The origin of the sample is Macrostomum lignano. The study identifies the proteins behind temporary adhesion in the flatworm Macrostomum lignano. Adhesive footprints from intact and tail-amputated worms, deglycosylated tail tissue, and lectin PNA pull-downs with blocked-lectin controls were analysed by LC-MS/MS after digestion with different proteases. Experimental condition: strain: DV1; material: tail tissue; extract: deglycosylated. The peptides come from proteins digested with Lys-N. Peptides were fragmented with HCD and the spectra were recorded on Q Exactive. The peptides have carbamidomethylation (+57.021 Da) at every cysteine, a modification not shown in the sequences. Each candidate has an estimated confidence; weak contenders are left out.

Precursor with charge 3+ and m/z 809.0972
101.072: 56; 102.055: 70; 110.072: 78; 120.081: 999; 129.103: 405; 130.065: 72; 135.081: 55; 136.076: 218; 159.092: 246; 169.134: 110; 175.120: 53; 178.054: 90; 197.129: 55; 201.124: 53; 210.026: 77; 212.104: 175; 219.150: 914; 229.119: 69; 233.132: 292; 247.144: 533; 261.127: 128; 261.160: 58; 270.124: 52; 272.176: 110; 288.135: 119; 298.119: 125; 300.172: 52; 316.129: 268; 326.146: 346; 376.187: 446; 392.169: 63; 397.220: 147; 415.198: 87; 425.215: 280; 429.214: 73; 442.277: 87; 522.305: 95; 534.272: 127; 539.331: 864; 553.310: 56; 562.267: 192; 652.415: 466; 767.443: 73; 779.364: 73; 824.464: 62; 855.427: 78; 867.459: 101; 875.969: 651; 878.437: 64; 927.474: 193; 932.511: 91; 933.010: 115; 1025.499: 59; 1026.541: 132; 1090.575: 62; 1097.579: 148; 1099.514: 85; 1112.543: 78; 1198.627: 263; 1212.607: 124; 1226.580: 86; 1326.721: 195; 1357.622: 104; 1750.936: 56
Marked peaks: 442.277 is y4, 539.331 is y5, 652.415 is y6, 767.443 is y7, 927.474 is y8, 1026.541 is y9, 1097.579 is y10, 1198.627 is y11, 1326.721 is y12, 1750.936 is y16, 875.969 is y16++, 932.511 is y17++, 247.144 is b2, 376.187 is b3, 562.267 is b4, 522.305 is y5-NH3, 867.459 is y16-NH3++, 878.437 is b15-H2O++, 219.150 is a2, 534.272 is a4, 201.124 is int VE-CO, 212.104 is int PN, 229.119 is int VE, 272.176 is int WI-CO, 288.135 is int EW-CO, 298.119 is int EW-H2O, 300.172 is int WI, 316.129 is int EW, 326.146 is int PNN, 415.198 is int VEW, 425.215 is int PNNV, 429.214 is int EWI, 553.310 is int PNNVK, 102.055 is imm E, 120.081 is imm F, 159.092 is imm W, 933.010 is y17++ isotope
Candidate sequences:
1) FVEWIPNNVKTAVCDIPPRGL, very high
Modifications: only the fixed ones; Molecular formula: C111H173N29O30S; Mass error: +3.0 ppm; Matched intensity: 76%; Backbone bonds with an ion: 13 of 20; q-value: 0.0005; Neutral mass: 2424.270 Da; Termini: one end was not made by the enzyme; Order not fixed by the main ion series: F1-V2, P6-V9, P18-L21